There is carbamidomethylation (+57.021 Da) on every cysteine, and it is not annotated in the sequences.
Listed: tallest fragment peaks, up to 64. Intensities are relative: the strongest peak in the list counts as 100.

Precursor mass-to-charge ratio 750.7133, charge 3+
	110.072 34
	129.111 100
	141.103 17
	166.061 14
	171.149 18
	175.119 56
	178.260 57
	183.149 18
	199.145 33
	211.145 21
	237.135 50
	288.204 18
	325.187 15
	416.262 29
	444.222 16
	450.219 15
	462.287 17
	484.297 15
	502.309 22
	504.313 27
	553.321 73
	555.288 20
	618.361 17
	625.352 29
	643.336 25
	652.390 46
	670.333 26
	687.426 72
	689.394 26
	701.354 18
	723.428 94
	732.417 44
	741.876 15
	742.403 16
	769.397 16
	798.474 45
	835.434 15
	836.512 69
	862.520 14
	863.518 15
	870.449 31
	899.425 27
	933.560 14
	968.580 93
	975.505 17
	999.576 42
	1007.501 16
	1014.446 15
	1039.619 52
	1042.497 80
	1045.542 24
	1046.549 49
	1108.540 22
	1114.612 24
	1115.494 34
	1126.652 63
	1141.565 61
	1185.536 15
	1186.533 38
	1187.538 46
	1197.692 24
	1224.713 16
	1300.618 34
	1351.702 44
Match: VHM[Oxidation]AHIGHPLVGDTVYGAGFR (prob. 90%)
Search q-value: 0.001
From protein: Pseudouridine synthase (rluD, Q2K4Y2)
Species: Rhizobium etli
Observed mass: 2249.118 Da
Order taken from the database: V1-H2, M3-H8, P9-L10, G12-D13, Y16-F20
Peak identities: immonium H 110.072 | y1 175.119 | b2 237.135 | b8^2 450.219 | b10^2 555.288 | y6 670.333 | y7 769.397 | b8-64 835.434 | y8 870.449 | b8 899.425 | y19-64^2 975.505 | y19^2 1007.501 | y10 1042.497 | y11 1141.565 | y13 1351.702
Likely also present: VDGNDYLAVHAVAR, charge 2, m/z 750.38; its peaks: y4 416.262 | y5 553.321 | y6 652.390 | y7 723.428 | y8 836.512 | y9 999.576

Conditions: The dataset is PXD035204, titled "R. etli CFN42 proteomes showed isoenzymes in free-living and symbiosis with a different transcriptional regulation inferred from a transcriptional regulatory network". The material is from Rhizobium etli CFN 42. The sample: strain: CFN42; material: free-living cells; setting: free-living culture; time: 6 h growth; medium: minimal medium with ammonium chloride and succinate. Digestion enzyme: trypsin. Spectra from LTQ, fragmentation method HCD.